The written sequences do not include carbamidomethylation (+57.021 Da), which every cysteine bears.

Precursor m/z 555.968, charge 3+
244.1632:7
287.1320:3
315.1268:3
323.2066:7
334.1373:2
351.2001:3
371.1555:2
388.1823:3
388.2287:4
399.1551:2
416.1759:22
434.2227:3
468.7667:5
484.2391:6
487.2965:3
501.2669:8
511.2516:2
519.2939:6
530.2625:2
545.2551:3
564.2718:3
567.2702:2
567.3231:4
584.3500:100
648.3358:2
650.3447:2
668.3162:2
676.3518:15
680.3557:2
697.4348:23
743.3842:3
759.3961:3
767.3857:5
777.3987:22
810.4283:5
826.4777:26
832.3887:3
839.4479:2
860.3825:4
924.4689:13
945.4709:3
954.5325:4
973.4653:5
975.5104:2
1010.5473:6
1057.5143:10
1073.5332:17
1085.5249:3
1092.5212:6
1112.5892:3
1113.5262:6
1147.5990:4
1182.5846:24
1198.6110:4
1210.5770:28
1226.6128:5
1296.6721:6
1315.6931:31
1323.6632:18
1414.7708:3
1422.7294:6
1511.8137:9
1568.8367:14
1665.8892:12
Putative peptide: PGPVPAHSLCGHLVPK 0.99
Formula: C75H120N22O19S
Theoretical neutral mass: 1664.8821 Da
Matched intensity: 33%
Cleavages seen: 11 of 15
Source protein: Laminin subunit beta-2 (LAMB2, P55268)
Measured neutral mass: 1664.882 Da
Residues whose order the peaks leave open: P5-A6, C10-H12, P15-K16
Annotation: 244.1632 y2, 323.2066 a4, 351.2001 b4, 519.2939 b6, 743.3842 b8, 810.4283 y7, 1010.5473 y9, 1147.5990 y10, 1182.5846 a12, 1210.5770 b12, 1315.6931 y12, 1323.6632 b13, 1414.7708 y13, 1422.7294 b14, 1511.8137 y14, 1568.8367 y15, 1665.8892 parent

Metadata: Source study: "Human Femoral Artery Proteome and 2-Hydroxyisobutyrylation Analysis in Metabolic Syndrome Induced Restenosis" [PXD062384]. The sample was obtained from Homo sapiens. Digested with trypsin. The mass spectrometer was timsTOF Pro. These are deconvoluted peaks, so an ion of higher charge, the precursor included, can appear at its 1+ m/z.